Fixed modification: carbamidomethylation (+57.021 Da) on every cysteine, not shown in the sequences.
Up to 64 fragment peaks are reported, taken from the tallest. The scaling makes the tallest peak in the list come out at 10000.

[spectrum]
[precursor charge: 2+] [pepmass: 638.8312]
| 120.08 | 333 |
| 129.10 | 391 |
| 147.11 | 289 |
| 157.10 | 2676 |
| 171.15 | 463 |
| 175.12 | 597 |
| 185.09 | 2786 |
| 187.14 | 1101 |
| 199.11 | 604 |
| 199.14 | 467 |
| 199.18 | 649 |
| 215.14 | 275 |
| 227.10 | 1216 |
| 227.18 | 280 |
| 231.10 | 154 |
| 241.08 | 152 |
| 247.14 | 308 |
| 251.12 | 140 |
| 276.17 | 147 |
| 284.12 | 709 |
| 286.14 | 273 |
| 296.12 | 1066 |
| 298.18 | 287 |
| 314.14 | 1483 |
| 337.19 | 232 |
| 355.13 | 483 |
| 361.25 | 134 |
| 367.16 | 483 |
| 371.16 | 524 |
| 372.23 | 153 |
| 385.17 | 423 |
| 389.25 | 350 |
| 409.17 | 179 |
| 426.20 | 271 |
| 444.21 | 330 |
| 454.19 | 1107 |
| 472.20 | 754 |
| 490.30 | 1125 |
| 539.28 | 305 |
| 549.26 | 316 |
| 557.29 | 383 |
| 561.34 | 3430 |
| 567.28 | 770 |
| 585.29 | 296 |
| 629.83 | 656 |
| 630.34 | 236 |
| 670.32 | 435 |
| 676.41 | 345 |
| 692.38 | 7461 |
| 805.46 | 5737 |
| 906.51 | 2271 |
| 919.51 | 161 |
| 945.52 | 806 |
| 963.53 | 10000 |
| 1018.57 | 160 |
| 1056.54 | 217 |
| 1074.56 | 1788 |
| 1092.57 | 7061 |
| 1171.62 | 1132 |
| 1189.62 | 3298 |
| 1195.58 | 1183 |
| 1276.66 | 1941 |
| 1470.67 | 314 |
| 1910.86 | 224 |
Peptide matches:
#1 SPEGTIMATLTR, probability 0.99
Monoisotopic mass: 1275.6493 Da
Mass error: -1.1 ppm
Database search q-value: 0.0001
Measured neutral mass: 1275.648 Da
Peak annotations: 175.12 is y1 +R | 276.17 is y2 +T | 389.25 is y3 +L | 490.30 is y4 +T | 561.34 is y5 +A | 692.38 is y6 +M | 805.46 is y7 +I | 906.51 is y8 +T | 963.53 is y9 +G | 1092.57 is y10 +E | 1189.62 is y11 +P | 185.09 is b2 +SP | 314.14 is b3 +E | 371.16 is b4 +G | 472.20 is b5 +T | 585.29 is b6 +I | 372.23 is y3-NH3 | 945.52 is y9-H2O | 1074.56 is y10-H2O | 1171.62 is y11-H2O | 296.12 is b3-H2O | 454.19 is b5-H2O | 567.28 is b6-H2O | 157.10 is a2 | 286.14 is a3 | 444.21 is a5 | 557.29 is a6 | 629.83 is precursor-H2O²⁺ | 1276.66 is precursor | 187.14 is int(TI-CO) | 199.11 is int(PE-CO) | 215.14 is int(TI) | 227.10 is int(PE) | 284.12 is int(PEG) | 385.17 is int(PEGT)

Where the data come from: Species listed for the study: Spodoptera frugiperda and Trichoplusia ni. The sample: strain: High Five; material: cells; extract: tryptic peptides, high pH reversed-phase prefractionated; method: MaxQuant Andromeda peak list, HCD FTMS. Proteins were cut into peptides with trypsin. Fragment m/z values are singly charged equivalents where a charge could be assigned, and as recorded otherwise.